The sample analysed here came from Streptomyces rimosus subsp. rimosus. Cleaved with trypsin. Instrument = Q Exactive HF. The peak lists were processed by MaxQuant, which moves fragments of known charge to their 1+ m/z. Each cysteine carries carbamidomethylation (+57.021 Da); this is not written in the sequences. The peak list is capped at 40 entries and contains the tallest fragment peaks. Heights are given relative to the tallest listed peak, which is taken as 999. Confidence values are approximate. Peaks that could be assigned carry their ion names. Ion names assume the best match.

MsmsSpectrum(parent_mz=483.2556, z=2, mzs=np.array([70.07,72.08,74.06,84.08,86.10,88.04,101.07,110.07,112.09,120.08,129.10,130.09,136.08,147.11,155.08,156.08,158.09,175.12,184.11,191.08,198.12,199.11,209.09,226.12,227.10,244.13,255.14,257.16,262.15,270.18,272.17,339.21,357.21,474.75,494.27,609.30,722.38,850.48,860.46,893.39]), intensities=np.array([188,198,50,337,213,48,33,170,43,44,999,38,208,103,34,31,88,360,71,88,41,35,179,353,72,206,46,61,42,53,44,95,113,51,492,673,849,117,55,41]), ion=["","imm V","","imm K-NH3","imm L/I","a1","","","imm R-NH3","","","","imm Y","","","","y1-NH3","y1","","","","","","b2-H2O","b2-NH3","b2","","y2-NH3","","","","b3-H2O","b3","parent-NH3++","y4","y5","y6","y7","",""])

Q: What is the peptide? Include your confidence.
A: DKLDGYVR
Reliability: 0.99

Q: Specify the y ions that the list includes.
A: y1, y4, y5, y6 and y7.

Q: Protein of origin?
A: Fructose-bisphosphate aldolase (fba2, A0ABY3Z4Z8), residues 100 to 107.

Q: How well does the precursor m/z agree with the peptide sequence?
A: The m/z calculates to 483.2562, so the error is -1.2 ppm.

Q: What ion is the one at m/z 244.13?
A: The peak at m/z 244.13 is assigned to b2, which represents the first 2 residues (DK), charge 1+.